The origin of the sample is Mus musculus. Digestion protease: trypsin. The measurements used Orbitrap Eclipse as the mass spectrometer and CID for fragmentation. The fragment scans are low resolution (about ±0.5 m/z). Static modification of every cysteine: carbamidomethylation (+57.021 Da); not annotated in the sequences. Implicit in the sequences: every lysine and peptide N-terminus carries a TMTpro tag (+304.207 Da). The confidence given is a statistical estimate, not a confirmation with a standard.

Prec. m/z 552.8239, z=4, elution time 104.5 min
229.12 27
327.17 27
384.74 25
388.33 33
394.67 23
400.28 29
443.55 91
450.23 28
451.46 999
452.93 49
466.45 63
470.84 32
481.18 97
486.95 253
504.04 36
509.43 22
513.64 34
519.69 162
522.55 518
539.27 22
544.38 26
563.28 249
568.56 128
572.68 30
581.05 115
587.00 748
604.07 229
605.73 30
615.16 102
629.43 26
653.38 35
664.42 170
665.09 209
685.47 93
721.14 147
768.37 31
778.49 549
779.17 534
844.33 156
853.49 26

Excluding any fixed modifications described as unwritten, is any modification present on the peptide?
No reportable modification.

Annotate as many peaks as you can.
451.46 -> y1 | 522.55 -> y2 | 653.38 -> y3 | 466.45 -> b5^2+ | 615.16 -> b8^2+ | 664.42 -> b9^2+ | 721.14 -> b10^2+ | 778.49 -> b11^2+ | 844.33 -> b12^2+

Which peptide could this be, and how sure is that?
THLFQPSLVLDMAK
Match confidence: confident, 99%

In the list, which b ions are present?
b5, b8, b9, b10, b11 and b12.

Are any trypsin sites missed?
Zero missed sites.

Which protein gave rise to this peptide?
Retinol-binding protein 3 (Rbp3, P49194), residues 20 to 33.